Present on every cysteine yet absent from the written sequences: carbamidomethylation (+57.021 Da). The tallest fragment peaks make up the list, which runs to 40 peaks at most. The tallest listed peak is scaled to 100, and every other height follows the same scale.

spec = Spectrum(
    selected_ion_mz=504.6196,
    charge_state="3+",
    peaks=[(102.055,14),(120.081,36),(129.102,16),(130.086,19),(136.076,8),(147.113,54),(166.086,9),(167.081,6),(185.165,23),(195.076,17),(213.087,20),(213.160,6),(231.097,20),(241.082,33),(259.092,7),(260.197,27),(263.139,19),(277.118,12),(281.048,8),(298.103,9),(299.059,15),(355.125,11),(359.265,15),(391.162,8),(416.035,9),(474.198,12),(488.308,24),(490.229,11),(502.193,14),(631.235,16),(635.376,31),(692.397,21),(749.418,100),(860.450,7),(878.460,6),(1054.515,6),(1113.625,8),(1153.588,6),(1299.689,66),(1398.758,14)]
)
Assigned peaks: 147.113 (y1 +K) | 1113.625 (y10) | 1299.689 (y12 +GE) | 1398.758 (y13 +V) | 213.160 (b2 +LV) | 129.102 (y1-18) | 130.086 (y1-17) | 185.165 (a2) | 102.055 (imm E)
Proposed sequence: LVGESELGRPEVVK
Confidence: fairly confident, 90%
Modified residues: none; Chemical formula: C66H114N18O22; Precursor mass error: +1.0 ppm; Intensity explained: 29%; Bonds covered: 4 of 13; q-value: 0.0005

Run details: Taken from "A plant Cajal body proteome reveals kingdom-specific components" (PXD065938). Sample from Nicotiana benthamiana. Recorded for this sample: material: leaf nuclear fractions and isolated Cajal bodies; extract: fluorescence-activated sorted nuclei and particles, crosslink reversed; method: label-free, Orbitrap Exploris 480, top20 HCD; pooled peak list. Protease for the digest: trypsin. Charge deconvolution was applied to those fragments whose charge was readable.